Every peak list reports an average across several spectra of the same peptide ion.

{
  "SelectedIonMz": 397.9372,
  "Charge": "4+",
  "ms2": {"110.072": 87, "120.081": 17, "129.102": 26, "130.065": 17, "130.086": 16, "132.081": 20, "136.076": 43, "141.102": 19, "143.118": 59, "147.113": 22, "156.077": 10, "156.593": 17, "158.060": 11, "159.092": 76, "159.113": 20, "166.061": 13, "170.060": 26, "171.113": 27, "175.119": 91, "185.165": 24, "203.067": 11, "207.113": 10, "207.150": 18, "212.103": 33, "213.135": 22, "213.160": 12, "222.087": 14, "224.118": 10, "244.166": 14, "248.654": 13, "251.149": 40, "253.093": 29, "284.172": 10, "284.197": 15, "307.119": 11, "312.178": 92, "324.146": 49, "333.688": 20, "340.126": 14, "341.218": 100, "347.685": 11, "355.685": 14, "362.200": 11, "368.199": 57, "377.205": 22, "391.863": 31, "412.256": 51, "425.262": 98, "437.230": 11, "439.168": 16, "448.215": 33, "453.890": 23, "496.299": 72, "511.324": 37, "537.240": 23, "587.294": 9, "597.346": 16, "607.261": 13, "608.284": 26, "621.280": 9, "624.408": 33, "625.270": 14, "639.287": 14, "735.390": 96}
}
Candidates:
1) LWHDSVSS[Phospho]TALHR 80%
2) LWHDSVS[Phospho]STALHR 15%
Peaks accounted for for the first candidate: [(175.119, "y1"), (312.178, "y2"), (156.593, "y2++"), (425.262, "y3"), (213.135, "y3++"), (496.299, "y4"), (248.654, "y4++"), (597.346, "y5"), (437.230, "b3"), (639.287, "b5"), (333.688, "y6-H3PO4++"), (377.205, "y7-H3PO4++"), (621.280, "b5-H2O"), (340.126, "internal HDS"), (439.168, "internal WHD"), (110.072, "imm(H)"), (159.092, "imm(W)")]

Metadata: The sample was prepared from Escherichia coli. MS/MS fragmentation: HCD.